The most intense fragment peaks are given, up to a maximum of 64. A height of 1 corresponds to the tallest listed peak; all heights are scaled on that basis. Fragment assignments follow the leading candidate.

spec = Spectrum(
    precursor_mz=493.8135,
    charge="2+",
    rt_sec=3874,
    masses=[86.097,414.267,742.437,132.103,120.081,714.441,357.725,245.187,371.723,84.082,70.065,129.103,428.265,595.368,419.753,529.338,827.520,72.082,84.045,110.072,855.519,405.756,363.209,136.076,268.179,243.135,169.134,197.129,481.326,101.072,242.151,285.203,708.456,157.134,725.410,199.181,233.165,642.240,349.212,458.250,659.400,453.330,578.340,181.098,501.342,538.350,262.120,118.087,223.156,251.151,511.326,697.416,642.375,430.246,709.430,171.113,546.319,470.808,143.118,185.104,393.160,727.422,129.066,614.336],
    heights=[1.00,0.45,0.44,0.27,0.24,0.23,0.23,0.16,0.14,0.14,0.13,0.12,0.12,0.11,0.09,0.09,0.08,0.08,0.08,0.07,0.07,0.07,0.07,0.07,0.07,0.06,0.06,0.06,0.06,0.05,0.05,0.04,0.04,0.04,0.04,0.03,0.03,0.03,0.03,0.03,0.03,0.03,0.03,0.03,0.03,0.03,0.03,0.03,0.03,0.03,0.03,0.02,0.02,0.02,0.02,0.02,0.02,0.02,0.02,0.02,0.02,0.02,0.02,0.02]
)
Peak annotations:
y1+ +L: 132.103
y2+ +L: 245.187
b2+ +KR: 285.203
b4+ +PV: 481.326
b5+ +G: 538.350
b6+ +G: 595.368
b7+ +F: 742.437
b7++: 371.723
b8+ +L: 855.519
b8++: 428.265
b2-NH3+: 268.179
b6-NH3+: 578.340
b7-NH3+: 725.410
b7-NH3++: 363.209
b8-NH3++: 419.753
a4+: 453.330
a7+: 714.441
int PV-CO: 169.134
int PV: 197.129
int GGF: 262.120
imm P: 70.065
imm V: 72.082
imm K-NH3: 84.082
imm L/I: 86.097
imm F: 120.081
Shortlist:
1) KRPVGGFLL: 0.99
Formula: C47H79N13O10
Monoisotopic mass: 985.6073 Da
Precursor mass error: +5.2 ppm
Explained intensity: 63%
Backbone bonds with an ion: 6 of 8
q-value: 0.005
From protein: Queuine tRNA-ribosyltransferase accessory subunit 2 (QTRT2, Q9H974)
Position in protein: 211-219
Species: Homo sapiens
Observed mass: 985.612 Da
Order taken from the database: K1-R2, P3-V4

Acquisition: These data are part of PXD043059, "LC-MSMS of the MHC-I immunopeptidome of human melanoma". Taxon: Homo sapiens. Sample conditions: extract: MHC class I immunoprecipitated peptides. Data were acquired on peptides that had not been treated with a protease. Data acquired on orbitrap.